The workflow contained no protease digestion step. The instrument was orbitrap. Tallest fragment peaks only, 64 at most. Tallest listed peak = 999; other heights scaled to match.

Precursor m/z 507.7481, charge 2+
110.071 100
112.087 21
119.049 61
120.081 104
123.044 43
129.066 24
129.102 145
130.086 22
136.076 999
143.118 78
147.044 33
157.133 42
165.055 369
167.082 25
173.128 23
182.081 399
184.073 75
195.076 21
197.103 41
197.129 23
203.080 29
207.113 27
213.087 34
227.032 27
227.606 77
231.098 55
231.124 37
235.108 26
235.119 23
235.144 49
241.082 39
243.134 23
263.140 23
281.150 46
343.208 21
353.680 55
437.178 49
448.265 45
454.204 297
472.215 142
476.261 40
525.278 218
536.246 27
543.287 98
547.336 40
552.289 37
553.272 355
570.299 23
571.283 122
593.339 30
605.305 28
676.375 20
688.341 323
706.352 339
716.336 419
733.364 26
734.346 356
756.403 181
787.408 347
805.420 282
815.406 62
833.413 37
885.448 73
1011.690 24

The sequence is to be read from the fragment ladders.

The neutral mass of the precursor (m/z 507.7481, 2+) is 1013.482 Da.

y ions, from the C-terminus, starting at water plus a proton (19.018):
y1 182.081: +163.063 = Y
y2 281.150: +99.069 = V
y(n) 756.403: +475.253 = a gap of unknown composition
y(n) 885.448: +129.045 = E
From the last y ion to the whole peptide (MH+): 129.04 = E

Reading from the N-terminal end, the b series starts at a proton (1.007):
b(n) 472.215: +471.208 = a gap of unknown composition
b(n) 571.283: +99.068 = V
b(n) 734.346: +163.063 = Y
b(n) 833.413: +99.067 = V
The whole peptide (MH+ - H2O) lies 163.07 above the last b ion, matching Y

Given the precursor mass, the b ion at 472.215 and the y ion at 756.403 break bonds that are 213.12 apart: a gap (could be G + R, or N + V, in either order)

Sequence with mass gaps: EE[gap 213.12]VYVY.

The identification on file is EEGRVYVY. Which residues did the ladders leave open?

213.12: GR, 213.123 by calculation
Peptide mass: 1013.482 Da (calculated).

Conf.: 0.99
Peak assignments: {"R-NH3 immonium": 112.087, "Y immonium": 136.076, "y1": 182.081, "b4-H2O++": 227.606, "a2": 231.098, "b2-H2O": 241.082, "y2-H2O": 263.140, "y2": 281.150, "b4-H2O": 454.204, "b4": 472.215, "internal GRVY": 476.261, "a5": 543.287, "b5-H2O": 553.272, "b5": 571.283, "a6": 706.352, "b6-H2O": 716.336, "b6": 734.346, "y6": 756.403, "a7": 805.420, "b7-H2O": 815.406, "b7": 833.413, "y7": 885.448}